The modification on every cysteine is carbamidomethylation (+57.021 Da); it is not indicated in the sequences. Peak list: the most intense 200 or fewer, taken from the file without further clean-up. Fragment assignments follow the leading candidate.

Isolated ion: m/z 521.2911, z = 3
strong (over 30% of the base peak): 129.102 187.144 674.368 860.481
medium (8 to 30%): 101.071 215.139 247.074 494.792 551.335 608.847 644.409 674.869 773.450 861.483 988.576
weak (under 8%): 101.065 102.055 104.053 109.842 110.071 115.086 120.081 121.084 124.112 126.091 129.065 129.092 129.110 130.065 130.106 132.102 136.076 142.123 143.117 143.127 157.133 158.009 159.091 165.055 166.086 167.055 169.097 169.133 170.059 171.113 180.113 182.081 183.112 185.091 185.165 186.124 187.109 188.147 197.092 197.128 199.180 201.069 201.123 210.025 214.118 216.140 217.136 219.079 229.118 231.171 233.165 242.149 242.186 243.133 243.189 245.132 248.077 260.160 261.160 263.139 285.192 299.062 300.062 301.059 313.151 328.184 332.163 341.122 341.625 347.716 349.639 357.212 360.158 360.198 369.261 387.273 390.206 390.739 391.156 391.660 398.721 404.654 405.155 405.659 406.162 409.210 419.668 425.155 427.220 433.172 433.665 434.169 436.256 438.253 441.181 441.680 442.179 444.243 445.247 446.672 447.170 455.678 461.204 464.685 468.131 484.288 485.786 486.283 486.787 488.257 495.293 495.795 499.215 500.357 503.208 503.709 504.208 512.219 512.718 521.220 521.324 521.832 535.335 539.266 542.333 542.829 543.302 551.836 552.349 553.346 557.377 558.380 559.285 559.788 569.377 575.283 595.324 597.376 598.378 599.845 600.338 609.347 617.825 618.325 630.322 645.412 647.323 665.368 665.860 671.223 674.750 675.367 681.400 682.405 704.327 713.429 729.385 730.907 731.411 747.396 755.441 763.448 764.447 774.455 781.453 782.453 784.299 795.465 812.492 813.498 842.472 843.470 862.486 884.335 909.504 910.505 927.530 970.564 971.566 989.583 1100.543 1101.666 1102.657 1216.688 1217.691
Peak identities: 187.144 a2 | 860.481 y8 | 674.368 y12²⁺ | 674.869 y12²⁺ isotope | 215.139 b2 | 494.792 y9²⁺ | 551.335 y10²⁺ | 861.483 y8 isotope | 247.074 MD internal | 644.409 y6 | 988.576 y9 | 608.847 y11²⁺ | 773.450 y7 | 551.836 y10²⁺ isotope | 188.147 a2 isotope | 495.293 y9²⁺ isotope | 242.186 IK internal | 609.347 y11²⁺ isotope | 675.367 y12²⁺ 2nd isotope | 360.158 IMD internal | 557.377 y5 | 989.583 y9 isotope | 143.117 GL-CO internal | 104.053 Imm-M | 132.102 y1 | 774.455 y7 isotope | 645.412 y6 isotope | 842.472 y8-H2O | 665.860 y12-NH3²⁺ | 486.283 y9-NH3²⁺ | 665.368 y12-H2O²⁺ | 387.273 y3 | 485.786 y9-H2O²⁺ | 197.128 b2-H2O | 1101.666 y10 | 219.079 MD-CO internal | 542.333 y10-H2O²⁺ | 862.486 y8 2nd isotope | 1216.688 y11 | 217.136 IM-CO internal | 731.411 y13²⁺ isotope | 730.907 y13²⁺ | 558.380 y5 isotope | 216.140 b2 isotope | 171.113 GL internal | 843.470 y8-H2O isotope | 248.077 MD internal isotope | 357.212 DIK internal | 600.338 y11-NH3²⁺ | 461.204 b4 | 1217.691 y11 isotope | 755.441 y7-H2O | 486.787 y9-NH3²⁺ isotope | 102.055 Imm-E | 369.261 y3-H2O | 245.132 IM internal | 970.564 y9-H2O | 599.845 y11-H2O²⁺ | 243.189 IK internal isotope | 500.357 y4 | 231.171 y2 | 495.795 y9²⁺ 2nd isotope
Rank 1: TIMDIKSESGLRVL [near certain, 99%]
Chemical formula: C67H120N18O22S
Monoisotopic mass: 1560.8545 Da
Precursor error: -2.0 ppm
Intensity explained: 68%
Bond coverage: 13 of 13
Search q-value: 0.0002
Observed mass: 1560.851 Da
Likely also present: LDVRIPSQL, 2+, precursor 520.81. Ions: 229.118 b2 | 260.160 y2 | 328.184 b3 | 444.243 y4 | 484.288 b4 | 713.429 y6 | 781.453 b7 | 812.492 y7 | 927.530 y8

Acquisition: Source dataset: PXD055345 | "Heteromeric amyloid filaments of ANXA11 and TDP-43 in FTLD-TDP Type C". The biological source of the sample is Homo sapiens. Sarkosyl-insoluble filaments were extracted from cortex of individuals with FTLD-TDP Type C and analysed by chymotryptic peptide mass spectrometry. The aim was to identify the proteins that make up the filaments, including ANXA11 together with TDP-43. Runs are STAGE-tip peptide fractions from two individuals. The sample: material: prefrontal cortex, sarkosyl-insoluble filament extract; clinical group: FTLD-TDP type C; extract: sarkosyl-insoluble, chymotrypsin digest; fraction: 4. Peptides were produced with chymotrypsin as the protease. Acquisition: HCD on Q Exactive Plus.